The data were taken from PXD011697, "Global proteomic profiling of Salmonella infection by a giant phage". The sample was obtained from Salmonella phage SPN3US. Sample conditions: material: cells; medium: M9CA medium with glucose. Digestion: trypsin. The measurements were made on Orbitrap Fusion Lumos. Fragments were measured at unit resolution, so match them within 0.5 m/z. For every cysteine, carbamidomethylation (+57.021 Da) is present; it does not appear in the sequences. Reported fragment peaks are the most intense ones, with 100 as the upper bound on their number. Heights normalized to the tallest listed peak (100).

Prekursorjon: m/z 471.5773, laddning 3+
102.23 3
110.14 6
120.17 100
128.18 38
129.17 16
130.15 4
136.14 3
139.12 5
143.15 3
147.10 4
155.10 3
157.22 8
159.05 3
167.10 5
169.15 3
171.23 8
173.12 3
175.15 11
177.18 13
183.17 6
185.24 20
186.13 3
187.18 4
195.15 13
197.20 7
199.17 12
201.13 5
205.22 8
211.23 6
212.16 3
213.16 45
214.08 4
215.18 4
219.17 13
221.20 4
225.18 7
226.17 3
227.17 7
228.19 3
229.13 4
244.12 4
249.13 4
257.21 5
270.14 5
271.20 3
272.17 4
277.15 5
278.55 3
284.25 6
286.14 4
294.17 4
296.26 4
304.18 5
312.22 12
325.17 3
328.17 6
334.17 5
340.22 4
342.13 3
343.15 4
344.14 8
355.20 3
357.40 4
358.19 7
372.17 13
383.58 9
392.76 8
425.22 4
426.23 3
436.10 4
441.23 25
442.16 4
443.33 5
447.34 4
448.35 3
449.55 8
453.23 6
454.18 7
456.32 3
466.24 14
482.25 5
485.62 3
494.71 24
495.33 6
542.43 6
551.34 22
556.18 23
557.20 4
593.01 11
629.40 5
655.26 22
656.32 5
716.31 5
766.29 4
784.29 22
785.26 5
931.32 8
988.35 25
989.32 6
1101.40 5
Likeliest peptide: (ac)-LGVLGFEVDHER (85%)
Modifications: acetylation on the N-terminus
Molecular formula: C63H97N17O20
Intensity explained: 57%
Bonds covered: 10 of 11
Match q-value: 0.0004
Order not shown by the fragments: L1-G2
Matched peaks: Imm-H at 110.14; Imm-F at 120.17; a1 at 128.18; y1 at 175.15; a2 at 185.24; b2-H2O at 195.15; b2 at 213.16; y2-H2O at 286.14; b3-H2O at 294.17; y2 at 304.18; b3 at 312.22; y6-H2O^2 at 383.58; y6^2 at 392.76; b4 at 425.22; y3 at 441.23; y3 iso1 at 442.16; y7^2 at 466.24; b5 at 482.25; y8^2 at 494.71; y9^2 at 551.34; y4 at 556.18; y4 iso1 at 557.20; y5 at 655.26; y5 iso1 at 656.32; y6 at 784.29; y6 iso1 at 785.26; y7 at 931.32; y8 at 988.35; y8 iso1 at 989.32; y9 at 1101.40